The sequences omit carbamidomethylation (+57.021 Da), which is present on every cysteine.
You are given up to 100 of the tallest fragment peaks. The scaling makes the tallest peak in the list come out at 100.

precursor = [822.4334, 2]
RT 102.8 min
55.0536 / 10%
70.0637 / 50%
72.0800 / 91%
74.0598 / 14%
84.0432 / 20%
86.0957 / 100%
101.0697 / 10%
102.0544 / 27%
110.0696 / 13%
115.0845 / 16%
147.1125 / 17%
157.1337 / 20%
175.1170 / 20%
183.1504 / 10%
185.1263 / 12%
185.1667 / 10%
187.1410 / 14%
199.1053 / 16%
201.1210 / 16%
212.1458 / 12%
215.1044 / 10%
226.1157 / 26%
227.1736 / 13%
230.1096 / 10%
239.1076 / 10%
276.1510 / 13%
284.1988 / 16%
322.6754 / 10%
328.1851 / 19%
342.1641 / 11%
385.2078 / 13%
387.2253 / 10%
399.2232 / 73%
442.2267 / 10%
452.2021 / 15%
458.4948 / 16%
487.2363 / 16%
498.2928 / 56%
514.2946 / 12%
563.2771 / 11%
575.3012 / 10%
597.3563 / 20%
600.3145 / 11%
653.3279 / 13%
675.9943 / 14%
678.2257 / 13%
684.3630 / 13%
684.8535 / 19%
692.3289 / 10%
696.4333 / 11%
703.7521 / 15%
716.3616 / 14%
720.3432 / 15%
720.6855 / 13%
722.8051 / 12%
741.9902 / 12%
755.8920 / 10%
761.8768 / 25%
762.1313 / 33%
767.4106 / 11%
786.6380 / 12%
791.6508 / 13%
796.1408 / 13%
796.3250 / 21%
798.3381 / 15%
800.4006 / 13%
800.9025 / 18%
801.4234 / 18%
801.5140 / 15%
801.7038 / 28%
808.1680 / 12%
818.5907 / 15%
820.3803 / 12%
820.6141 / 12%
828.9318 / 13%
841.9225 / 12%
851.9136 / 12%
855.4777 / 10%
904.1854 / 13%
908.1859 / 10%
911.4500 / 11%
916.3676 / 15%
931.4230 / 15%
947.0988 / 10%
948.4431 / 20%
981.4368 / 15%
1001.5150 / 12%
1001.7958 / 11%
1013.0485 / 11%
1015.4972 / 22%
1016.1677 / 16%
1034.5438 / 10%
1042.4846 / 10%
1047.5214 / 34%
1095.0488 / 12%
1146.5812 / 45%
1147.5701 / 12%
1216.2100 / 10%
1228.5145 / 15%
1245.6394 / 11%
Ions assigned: Imm-L/I = 86.0957 | Imm-V = 72.0800 | b4 = 399.2232 | b5 = 498.2928 | y10 = 1146.5812 | y9 = 1047.5214 | Imm-E = 102.0544 | y8 = 948.4431 | Imm-E-H2O = 84.0432 | b6 = 597.3563 | b3 = 328.1851 | y1 = 147.1125 | int. IAV = 284.1988 | int. VQQM = 487.2363 | y8-NH3 = 931.4230 | y2 = 276.1510 | y7 = 820.3803 | y11 = 1245.6394 | b7 = 696.4333 | y6 = 692.3289 | b2 = 215.1044 | Imm-Q = 101.0697
Peptide call: VDIAVVVQQMVDAEK (almost certain, 99%)
Share of listed intensity explained: 37%; Cleavages seen: 10 of 14; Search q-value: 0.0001; Species: Haloferax mediterranei; Measured neutral mass: 1642.852 Da; Order taken from the database: V1-D2, M10-A13

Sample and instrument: Sample from Haloferax mediterranei ATCC 33500. Proteins were subjected to digestion with trypsin. Fragmentation: CID.